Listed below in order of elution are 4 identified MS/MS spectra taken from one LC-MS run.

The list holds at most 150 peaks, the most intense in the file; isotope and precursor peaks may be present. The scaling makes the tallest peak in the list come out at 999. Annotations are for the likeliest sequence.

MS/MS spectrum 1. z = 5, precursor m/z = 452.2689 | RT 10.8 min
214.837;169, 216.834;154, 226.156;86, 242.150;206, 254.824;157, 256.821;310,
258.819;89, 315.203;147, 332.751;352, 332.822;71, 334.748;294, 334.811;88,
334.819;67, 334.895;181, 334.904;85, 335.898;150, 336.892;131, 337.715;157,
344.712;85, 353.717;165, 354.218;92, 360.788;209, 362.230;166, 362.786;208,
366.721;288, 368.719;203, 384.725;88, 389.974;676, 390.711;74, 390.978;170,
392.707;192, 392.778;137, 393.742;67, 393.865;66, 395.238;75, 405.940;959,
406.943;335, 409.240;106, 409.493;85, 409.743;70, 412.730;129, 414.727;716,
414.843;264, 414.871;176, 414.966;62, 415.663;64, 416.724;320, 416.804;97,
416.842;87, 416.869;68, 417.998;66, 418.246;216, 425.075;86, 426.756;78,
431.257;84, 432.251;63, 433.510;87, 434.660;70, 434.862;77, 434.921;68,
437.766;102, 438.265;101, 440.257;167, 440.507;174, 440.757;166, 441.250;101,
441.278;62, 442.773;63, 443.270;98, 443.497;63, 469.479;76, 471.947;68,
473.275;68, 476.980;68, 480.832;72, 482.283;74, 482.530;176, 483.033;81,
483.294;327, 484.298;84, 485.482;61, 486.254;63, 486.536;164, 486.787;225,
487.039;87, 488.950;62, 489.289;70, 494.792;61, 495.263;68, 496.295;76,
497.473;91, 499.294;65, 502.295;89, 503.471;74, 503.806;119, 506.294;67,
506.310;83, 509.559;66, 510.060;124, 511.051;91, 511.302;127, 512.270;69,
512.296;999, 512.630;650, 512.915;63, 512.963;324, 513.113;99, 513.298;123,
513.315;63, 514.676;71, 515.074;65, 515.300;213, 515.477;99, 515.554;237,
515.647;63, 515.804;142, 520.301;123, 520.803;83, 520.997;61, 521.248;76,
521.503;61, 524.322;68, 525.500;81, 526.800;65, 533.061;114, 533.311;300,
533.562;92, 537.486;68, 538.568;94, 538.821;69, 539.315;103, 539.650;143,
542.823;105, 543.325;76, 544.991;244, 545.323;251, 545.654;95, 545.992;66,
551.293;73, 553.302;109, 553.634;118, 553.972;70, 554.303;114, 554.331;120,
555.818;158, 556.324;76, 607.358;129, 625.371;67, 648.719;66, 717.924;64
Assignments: 315.20: y3 +PKA; 483.29: y5 +PA; 242.15: y5^2; 554.33: y6 +A; 625.37: y7 +A; 520.30: y11^2; 555.82: y12^2 +A; 512.30: y16^3; 362.23: b7^2; 502.30: b15^3; 544.99: b16^3 +K; 368.72: y8-NH3^2; 607.36: b6-NH3; 353.72: b7-NH3^2; 437.77: b9-NH3^2; 524.32: PAQKV internal; 354.22: b7-NH3^2 isotope; 438.27: b9-NH3^2 isotope; 484.30: y5 isotope; 512.63: y16^3 isotope; 512.96: y16^3 2nd isotope; 513.30: y16^3 3rd isotope; 520.80: y11^2 isotope; 545.32: b16^3 isotope; 545.65: b16^3 2nd isotope; 545.99: b16^3 3rd isotope; 556.32: y12^2 isotope
Interpretation: KAPAQKVPAQKATGQKAAPAPKA
Estimated confidence: 90%
Could also be: -
Mods: none | Bond coverage: 8 of 22 | Neutral mass: 2256.308 Da | Residues the ladder does not order: K1-V7, P8-K11, T13-Q15, P19-A20, P21-A23

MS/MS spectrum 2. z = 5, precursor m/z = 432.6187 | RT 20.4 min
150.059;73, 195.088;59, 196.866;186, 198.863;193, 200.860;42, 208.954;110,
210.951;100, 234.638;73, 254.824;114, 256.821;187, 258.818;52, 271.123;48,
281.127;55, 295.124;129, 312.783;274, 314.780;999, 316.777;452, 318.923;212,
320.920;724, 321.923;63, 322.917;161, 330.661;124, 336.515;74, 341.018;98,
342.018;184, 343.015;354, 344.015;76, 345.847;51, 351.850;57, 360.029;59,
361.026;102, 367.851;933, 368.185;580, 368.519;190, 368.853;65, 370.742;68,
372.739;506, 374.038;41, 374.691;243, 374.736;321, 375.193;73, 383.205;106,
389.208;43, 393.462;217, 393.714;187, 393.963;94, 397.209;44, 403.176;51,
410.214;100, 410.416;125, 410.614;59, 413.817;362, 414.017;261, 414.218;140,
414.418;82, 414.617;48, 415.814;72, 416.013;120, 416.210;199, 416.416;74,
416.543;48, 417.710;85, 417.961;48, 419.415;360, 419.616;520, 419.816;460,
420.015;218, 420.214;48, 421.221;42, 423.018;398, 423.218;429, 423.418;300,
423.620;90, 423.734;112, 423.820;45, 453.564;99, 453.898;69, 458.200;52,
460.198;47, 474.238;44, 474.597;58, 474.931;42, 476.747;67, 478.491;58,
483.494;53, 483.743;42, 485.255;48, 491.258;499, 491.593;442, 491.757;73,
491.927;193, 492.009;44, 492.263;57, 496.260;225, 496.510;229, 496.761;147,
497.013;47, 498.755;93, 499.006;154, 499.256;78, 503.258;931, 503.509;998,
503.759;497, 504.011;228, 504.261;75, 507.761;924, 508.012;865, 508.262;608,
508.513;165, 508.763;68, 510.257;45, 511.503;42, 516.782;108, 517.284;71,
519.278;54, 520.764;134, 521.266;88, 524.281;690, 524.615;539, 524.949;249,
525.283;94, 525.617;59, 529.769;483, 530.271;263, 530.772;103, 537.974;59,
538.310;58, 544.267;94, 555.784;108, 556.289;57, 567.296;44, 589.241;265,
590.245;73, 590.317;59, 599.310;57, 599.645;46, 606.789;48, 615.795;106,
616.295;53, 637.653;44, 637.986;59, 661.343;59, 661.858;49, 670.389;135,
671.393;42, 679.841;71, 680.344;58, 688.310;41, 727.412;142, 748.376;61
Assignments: 150.06: y1 +M; 507.76: y8^2; 367.85: y9^3 +S; 615.80: y10^2 +E; 679.84: y11^2 +K; 453.56: y11^3; 491.26: y12^3 +I; 524.28: y13^3 +V; 567.30: y14^3 +E; 403.18: b3 +MRD; 460.20: b4 +G; 589.24: b5 +E; 295.12: b5^2; 688.31: b6 +V; 529.77: b9^2 +IKE; 599.31: b15^3; 637.65: b16^3 +D; 474.24: y4-H2O; 498.76: y8-H2O^2; 606.79: y10-H2O^2; 271.12: b2-NH3; 520.76: b9-H2O^2; 458.20: RDGE internal; 368.19: y9^3 isotope; 368.52: y9^3 2nd isotope; 368.85: y9^3 3rd isotope; 453.90: y11^3 isotope; 491.59: y12^3 isotope; 491.93: y12^3 2nd isotope; 492.26: y12^3 3rd isotope; 499.26: y8-H2O^2 isotope; 508.26: y8^2 isotope; 508.76: y8^2 2nd isotope; 521.27: b9-H2O^2 isotope; 524.62: y13^3 isotope; 524.95: y13^3 2nd isotope; 525.28: y13^3 3rd isotope; 530.27: b9^2 isotope; 530.77: b9^2 2nd isotope; 590.25: b5 isotope; 599.65: b15^3 isotope; 616.30: y10^2 isotope; 637.99: b16^3 isotope; 680.34: y11^2 isotope
Interpretation: MRDGEVIKESKQEHKDVM
Estimated confidence: 99%
Could also be: -
Mods: none | Bond coverage: 11 of 17 | Neutral mass: 2158.057 Da | Residues the ladder does not order: M1-D3, K11-K15

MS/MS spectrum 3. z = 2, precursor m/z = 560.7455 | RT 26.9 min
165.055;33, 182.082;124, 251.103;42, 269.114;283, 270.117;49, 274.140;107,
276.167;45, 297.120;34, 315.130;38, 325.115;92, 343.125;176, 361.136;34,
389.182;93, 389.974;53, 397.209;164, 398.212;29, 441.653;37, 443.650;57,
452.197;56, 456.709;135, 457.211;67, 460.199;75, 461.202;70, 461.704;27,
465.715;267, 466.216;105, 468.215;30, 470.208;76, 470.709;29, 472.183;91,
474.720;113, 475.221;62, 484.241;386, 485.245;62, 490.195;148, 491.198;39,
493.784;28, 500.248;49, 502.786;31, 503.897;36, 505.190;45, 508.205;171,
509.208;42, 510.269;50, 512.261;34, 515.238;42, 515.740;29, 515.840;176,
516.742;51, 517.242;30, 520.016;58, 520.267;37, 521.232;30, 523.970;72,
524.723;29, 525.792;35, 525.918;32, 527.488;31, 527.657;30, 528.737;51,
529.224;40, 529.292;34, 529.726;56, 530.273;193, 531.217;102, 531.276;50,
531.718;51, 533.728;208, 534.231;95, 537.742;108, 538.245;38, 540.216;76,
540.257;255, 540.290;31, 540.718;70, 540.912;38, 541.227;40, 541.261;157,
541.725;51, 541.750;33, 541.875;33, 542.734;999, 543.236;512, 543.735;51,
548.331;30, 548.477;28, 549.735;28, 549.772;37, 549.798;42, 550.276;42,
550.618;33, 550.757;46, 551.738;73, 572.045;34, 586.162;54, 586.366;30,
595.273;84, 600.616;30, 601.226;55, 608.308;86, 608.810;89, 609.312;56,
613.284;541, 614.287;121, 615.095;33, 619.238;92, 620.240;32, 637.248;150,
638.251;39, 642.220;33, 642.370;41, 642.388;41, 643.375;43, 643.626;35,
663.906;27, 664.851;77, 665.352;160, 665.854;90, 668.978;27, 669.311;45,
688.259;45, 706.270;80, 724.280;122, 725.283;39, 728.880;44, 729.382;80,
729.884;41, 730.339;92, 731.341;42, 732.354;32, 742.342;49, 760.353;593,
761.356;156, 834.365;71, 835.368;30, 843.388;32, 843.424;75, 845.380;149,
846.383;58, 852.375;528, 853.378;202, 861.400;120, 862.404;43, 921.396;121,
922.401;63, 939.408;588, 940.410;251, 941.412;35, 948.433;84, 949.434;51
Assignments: 182.08: y1 +Y; 269.11: y2 +S; 397.21: y3 +K; 484.24: y4 +S; 613.28: y5 +E; 760.35: y6 +F; 861.40: y7 +T; 948.43: y8 +S; 474.72: y8^2; 361.14: b4; 508.21: b5 +F; 637.25: b6 +E; 724.28: b7 +S; 852.38: b8 +K; 939.41: b9 +S; 470.21: b9^2; 251.10: y2-H2O; 595.27: y5-H2O; 742.34: y6-H2O; 843.39: y7-H2O; 465.72: y8-H2O^2; 343.13: b4-H2O; 490.20: b5-H2O; 619.24: b6-H2O; 706.27: b7-H2O; 834.37: b8-H2O; 921.40: b9-H2O; 551.74: precursor-H2O^2; 270.12: y2 isotope; 398.21: y3 isotope; 466.22: y8-H2O^2 isotope; 470.71: b9^2 isotope; 475.22: y8^2 isotope; 485.25: y4 isotope; 491.20: b5-H2O isotope; 509.21: b5 isotope; 614.29: y5 isotope; 620.24: b6-H2O isotope; 638.25: b6 isotope; 725.28: b7 isotope; 761.36: y6 isotope; 835.37: b8-H2O isotope; 853.38: b8 isotope; 862.40: y7 isotope; 922.40: b9-H2O isotope; 940.41: b9 isotope; 941.41: b9 2nd isotope; 949.43: y8 isotope
Interpretation: GDSTFESKSY
Estimated confidence: 99%
Could also be: -
Mods: none | Bond coverage: 8 of 9 | Neutral mass: 1119.476 Da | Residues the ladder does not order: G1-D2

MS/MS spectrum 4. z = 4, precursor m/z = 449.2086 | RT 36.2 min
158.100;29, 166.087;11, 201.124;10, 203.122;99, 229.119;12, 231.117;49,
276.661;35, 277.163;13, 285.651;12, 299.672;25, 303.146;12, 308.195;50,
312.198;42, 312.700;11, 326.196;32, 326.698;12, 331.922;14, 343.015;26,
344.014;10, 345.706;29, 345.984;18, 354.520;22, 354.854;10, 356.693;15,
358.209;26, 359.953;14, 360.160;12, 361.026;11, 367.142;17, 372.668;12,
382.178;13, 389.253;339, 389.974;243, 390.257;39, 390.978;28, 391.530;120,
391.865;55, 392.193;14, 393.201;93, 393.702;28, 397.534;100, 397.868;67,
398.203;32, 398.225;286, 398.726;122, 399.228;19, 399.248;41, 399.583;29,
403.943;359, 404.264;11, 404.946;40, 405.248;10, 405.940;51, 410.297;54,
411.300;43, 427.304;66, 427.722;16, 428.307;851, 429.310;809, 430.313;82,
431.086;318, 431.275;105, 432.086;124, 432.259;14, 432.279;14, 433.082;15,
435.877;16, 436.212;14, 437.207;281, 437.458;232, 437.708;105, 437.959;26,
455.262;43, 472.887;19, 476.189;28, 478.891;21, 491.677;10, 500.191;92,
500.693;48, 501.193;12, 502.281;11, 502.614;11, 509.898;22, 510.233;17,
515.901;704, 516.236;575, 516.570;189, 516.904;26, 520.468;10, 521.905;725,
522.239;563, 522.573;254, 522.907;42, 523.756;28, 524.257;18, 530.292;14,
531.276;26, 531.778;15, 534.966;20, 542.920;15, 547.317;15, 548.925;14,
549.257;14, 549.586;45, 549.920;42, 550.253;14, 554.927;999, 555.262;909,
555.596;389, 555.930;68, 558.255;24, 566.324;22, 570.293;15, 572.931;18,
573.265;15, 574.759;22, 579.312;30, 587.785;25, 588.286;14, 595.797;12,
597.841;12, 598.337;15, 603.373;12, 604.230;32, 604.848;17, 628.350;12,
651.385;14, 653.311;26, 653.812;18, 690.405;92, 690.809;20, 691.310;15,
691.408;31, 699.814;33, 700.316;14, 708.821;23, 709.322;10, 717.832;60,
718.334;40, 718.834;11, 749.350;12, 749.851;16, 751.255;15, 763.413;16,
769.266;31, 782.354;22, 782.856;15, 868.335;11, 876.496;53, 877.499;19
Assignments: 166.09: y1 +F; 570.29: y4 +FEK; 285.65: y4^2; 398.23: y6^2 +PK; 531.28: y8^2 +HE; 354.52: y8^3; 595.80: y9^2 +E; 397.53: y9^3; 653.31: y10^2 +D; 435.88: y10^3; 717.83: y11^2 +E; 478.89: y11^3; 782.35: y12^2 +E; 521.91: y12^3; 554.93: y13^3 +V; 231.12: b2 +MV; 360.16: b3 +E; 604.23: b5 +ED; 500.19: b8^2 +EHE; 708.82: y11-H2O^2; 203.12: a2; 354.85: y8^3 isotope; 397.87: y9^3 isotope; 398.20: y9^3 2nd isotope; 398.73: y6^2 isotope; 399.23: y6^2 2nd isotope; 436.21: y10^3 isotope; 500.69: b8^2 isotope; 501.19: b8^2 2nd isotope; 522.24: y12^3 isotope; 522.57: y12^3 2nd isotope; 522.91: y12^3 3rd isotope; 531.78: y8^2 isotope; 555.26: y13^3 isotope; 555.60: y13^3 2nd isotope; 555.93: y13^3 3rd isotope; 653.81: y10^2 isotope; 709.32: y11-H2O^2 isotope; 718.33: y11^2 isotope; 718.83: y11^2 2nd isotope; 782.86: y12^2 isotope
Interpretation: MVEEDEHEPKFEKF
Estimated confidence: 99%
Could also be: -
Mods: none | Bond coverage: 9 of 13 | Neutral mass: 1792.805 Da | Residues the ladder does not order: H7-E8, P9-K10, F11-K13

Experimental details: Sample origin: Homo sapiens. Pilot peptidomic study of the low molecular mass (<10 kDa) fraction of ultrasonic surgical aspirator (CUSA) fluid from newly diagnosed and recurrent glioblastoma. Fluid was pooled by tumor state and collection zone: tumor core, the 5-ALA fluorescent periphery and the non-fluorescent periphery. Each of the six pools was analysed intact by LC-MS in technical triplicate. CUSA fluid centrifuged and pooled; 50 µg protein diluted in 0.1% formic acid and filtered through a 10 kDa FASP device; filtrate lyophilized and analysed undigested by nanoLC C18, Orbitrap Elite positive ESI, top-20 CID DDA. The sample: material: CUSA fluid from 5-ALA negative periphery; clinical group: newly diagnosed glioblastoma; extract: <10 kDa filtrate, intact peptides (FASP); pooling: pooled across patients. These peptides were analyzed without prior protease digestion. Source instrument: LTQ Orbitrap Elite.